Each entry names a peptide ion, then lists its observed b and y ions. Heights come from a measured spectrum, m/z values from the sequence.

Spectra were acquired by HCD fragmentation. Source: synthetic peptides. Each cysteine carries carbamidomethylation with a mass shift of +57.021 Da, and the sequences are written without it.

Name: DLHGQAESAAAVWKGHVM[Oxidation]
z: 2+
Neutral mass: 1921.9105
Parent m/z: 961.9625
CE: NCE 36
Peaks
166.053/119 <y1>
265.122/230 <y2>
366.177/1000 <b3>
402.181/245 <y3>
423.199/347 <b4>
459.202/299 <y4>
551.257/382 <b5>
587.297/173 <y5>
622.294/213 <b6>
751.337/172 <b7>
773.376/174 <y6>
838.369/79 <b8>
847.907/67 <y16^2+>
872.445/40 <y7>
909.406/94 <b9>

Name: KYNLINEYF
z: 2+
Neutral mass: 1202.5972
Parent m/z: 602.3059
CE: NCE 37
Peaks
166.086/1000 <y1>
292.166/40 <b2>
329.150/306 <y2>
406.208/129 <b3>
519.293/406 <b4>
632.377/329 <b5>
746.420/195 <b6>
875.462/379 <b7>

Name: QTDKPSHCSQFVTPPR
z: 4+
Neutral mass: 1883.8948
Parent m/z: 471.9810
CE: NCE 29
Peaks
175.119/171 <y1>
185.116/97 <y3^2+>
230.114/29 <b2>
235.640/44 <y4^2+>
272.172/120 <y2>
345.140/11 <b3>
347.819/6 <b9^3+>
369.224/628 <y3>
390.505/9 <b10^3+>
470.272/1000 <y4>
477.709/12 <b8^2+>
521.225/145 <b9^2+>
569.341/157 <y5>
585.254/278 <b10^2+>
658.788/165 <b11^2+>
708.322/26 <b12^2+>
716.409/45 <y6>
794.379/10 <b7>
1041.442/12 <b9>

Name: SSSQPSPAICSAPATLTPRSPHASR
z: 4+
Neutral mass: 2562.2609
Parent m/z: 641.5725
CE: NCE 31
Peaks
175.071/113 <b2>
175.119/19 <y1>
262.103/10 <b3>
262.151/3 <y2>
333.188/3 <y3>
390.162/84 <b4>
454.246/25 <y8^2+>
464.257/191 <y13^3+>
487.215/9 <b5>
487.936/11 <y14^3+>
504.770/26 <y9^2+>
561.312/27 <y10^2+>
567.300/7 <y5>
570.290/38 <y16^3+>
574.247/31 <b6>
607.984/18 <y17^3+>
611.836/92 <y11^2+>
647.355/84 <y12^2+>
654.332/9 <y6>
664.014/308 <y19^3+>
671.299/9 <b7>
693.025/44 <y20^3+>
695.881/1000 <y13^2+>
725.376/105 <y21^3+>
731.400/149 <y14^2+>
742.337/105 <b8>
774.916/313 <y15^2+>
854.931/319 <y16^2+>
855.421/360 <b9>
911.473/57 <y17^2+>
946.992/29 <y18^2+>
995.518/37 <y19^2+>
1015.451/4 <b10>
1039.034/8 <y20^2+>
1087.560/5 <y21^2+>
1102.483/4 <b11>
1173.521/6 <b12>

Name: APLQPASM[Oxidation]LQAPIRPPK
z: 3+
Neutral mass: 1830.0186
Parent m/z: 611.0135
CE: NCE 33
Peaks
147.113/18 <y1>
169.097/189 <b2>
171.113/5 <y3^2+>
244.166/26 <y2>
282.181/91 <b3>
341.218/153 <y3>
354.232/239 <y6^2+>
389.750/46 <y7^2+>
410.240/211 <b4>
453.780/5 <y8^2+>
497.319/93 <y4>
507.293/32 <b5>
510.322/11 <y9^2+>
578.330/64 <b6>
583.839/9 <y10^2+>
610.404/67 <y5>
662.874/25 <y12^2+>
665.362/48 <b7>
707.456/1000 <y6>
711.400/390 <y13^2+>
745.911/9 <b14^2+>
775.430/36 <y14^2+>
778.493/527 <y7>
812.397/275 <b8>
831.972/20 <y15^2+>
906.552/217 <y8>
925.481/88 <b9>
1019.636/59 <y9>
1053.540/18 <b10>
1124.577/8 <b11>
1166.671/9 <y10>
1253.703/13 <y11>
1324.741/8 <y12>
1421.793/14 <y13>

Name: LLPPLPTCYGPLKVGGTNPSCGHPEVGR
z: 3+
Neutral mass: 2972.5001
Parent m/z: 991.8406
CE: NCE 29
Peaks
175.119/157 <y1>
227.175/446 <b2>
232.140/194 <y2>
324.228/46 <b3>
331.209/159 <y3>
421.281/73 <b4>
460.251/52 <y4>
534.365/82 <b5>
548.254/388 <y10^2+>
557.304/896 <y5>
605.275/101 <y11^2+>
684.310/58 <y13^2+>
694.363/108 <y6>
712.820/137 <y14^2+>
751.385/177 <y7>
762.355/212 <y15^2+>
826.402/137 <y16^2+>
931.471/98 <y18^2+>
959.981/234 <y19^2+>
998.447/104 <y9>
1095.500/770 <y10>
1209.543/275 <y11>
1220.578/1000 <y23^2+>
1277.120/166 <y24^2+>
1325.647/476 <y25^2+>
1367.612/149 <y13>
1374.173/557 <y26^2+>
1424.634/390 <y14>
1523.702/168 <y15>

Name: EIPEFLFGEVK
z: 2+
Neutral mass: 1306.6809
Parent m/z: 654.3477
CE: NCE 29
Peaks
147.113/22 <y1>
243.134/56 <b2>
246.181/48 <y2>
340.187/2 <b3>
375.224/6 <y3>
432.245/48 <y4>
533.284/1000 <y9^2+>
579.314/86 <y5>
589.826/6 <y10^2+>
616.298/2 <b5>
692.398/67 <y6>
839.466/223 <y7>
968.509/94 <y8>
1065.562/356 <y9>

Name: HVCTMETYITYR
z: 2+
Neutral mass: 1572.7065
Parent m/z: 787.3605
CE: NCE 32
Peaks
175.119/69 <y1>
237.135/429 <b2>
338.182/16 <y2>
397.165/20 <b3>
439.230/42 <y3>
498.213/22 <b4>
552.314/18 <y4>
715.377/46 <y5>
758.296/20 <b6>
816.425/98 <y6>
859.344/13 <b7>
945.468/104 <y7>
1022.407/13 <b8>
1076.508/120 <y8>
1177.556/182 <y9>
1337.586/1000 <y10>
1436.655/257 <y11>

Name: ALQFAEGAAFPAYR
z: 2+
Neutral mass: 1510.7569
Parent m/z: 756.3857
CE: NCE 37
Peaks
175.119/367 <y1>
185.128/366 <b2>
313.187/444 <b3>
338.182/82 <y2>
398.211/18 <y7^2+>
409.219/43 <y3>
460.255/74 <b4>
506.272/751 <y4>
531.293/26 <b5>
653.341/347 <y5>
660.335/17 <b6>
717.357/10 <b7>
724.378/382 <y6>
788.394/8 <b8>
795.415/218 <y7>
852.436/1000 <y8>
981.479/657 <y9>
1052.516/684 <y10>
1199.584/544 <y11>
1327.643/53 <y12>

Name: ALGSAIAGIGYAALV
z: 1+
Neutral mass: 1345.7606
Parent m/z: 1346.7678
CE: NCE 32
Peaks
185.128/198 <b2>
231.170/73 <y2>
242.150/237 <b3>
329.182/364 <b4>
400.219/1000 <b5>
513.303/436 <b6>
536.308/44 <y5>
584.340/241 <b7>
641.362/750 <b8>
754.446/150 <b9>
811.467/154 <b10>
974.531/83 <b11>
1045.568/93 <b12>

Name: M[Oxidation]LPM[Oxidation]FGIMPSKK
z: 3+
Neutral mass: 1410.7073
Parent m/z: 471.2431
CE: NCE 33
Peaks
147.113/152 <y1>
230.150/141 <y4^2+>
261.127/167 <b2>
275.208/119 <y2>
295.670/57 <y5^2+>
358.180/43 <b3>
362.240/122 <y3>
459.293/1000 <y4>
505.215/171 <b4>
527.775/34 <y9^2+>
576.301/314 <y10^2+>
590.333/362 <y5>
632.843/12 <y11^2+>
652.283/26 <b5>
703.417/92 <y6>
709.305/153 <b6>
760.439/124 <y7>
822.389/62 <b7>
907.507/158 <y8>
1054.542/30 <y9>

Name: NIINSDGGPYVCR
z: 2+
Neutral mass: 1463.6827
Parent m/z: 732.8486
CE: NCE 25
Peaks
175.119/45 <y1>
228.134/1000 <b2>
335.150/242 <y2>
341.218/357 <b3>
404.692/2 <y7^2+>
434.218/80 <y3>
455.261/58 <b4>
462.206/2 <y8^2+>
505.722/11 <y9^2+>
542.293/46 <b5>
562.743/34 <y10^2+>
597.281/13 <y4>
619.285/223 <y11^2+>
657.320/27 <b6>
675.827/14 <y12^2+>
694.334/147 <y5>
714.342/10 <b7>
751.356/88 <y6>
771.363/16 <b8>
808.377/267 <y7>
868.416/2 <b9>
923.404/176 <y8>
1010.436/314 <y9>
1031.479/10 <b10>
1124.479/663 <y10>
1130.548/17 <b11>
1237.563/401 <y11>
1290.578/2 <b12>

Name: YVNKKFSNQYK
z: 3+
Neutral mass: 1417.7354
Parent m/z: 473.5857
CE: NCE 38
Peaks
147.113/854 <y1>
263.139/210 <b2>
310.176/405 <y2>
438.235/102 <y3>
521.788/182 <y8^2+>
552.278/157 <y4>
578.809/396 <y9^2+>
628.343/130 <y10^2+>
639.310/523 <y5>
786.378/1000 <y6>
914.473/731 <y7>
1042.568/107 <y8>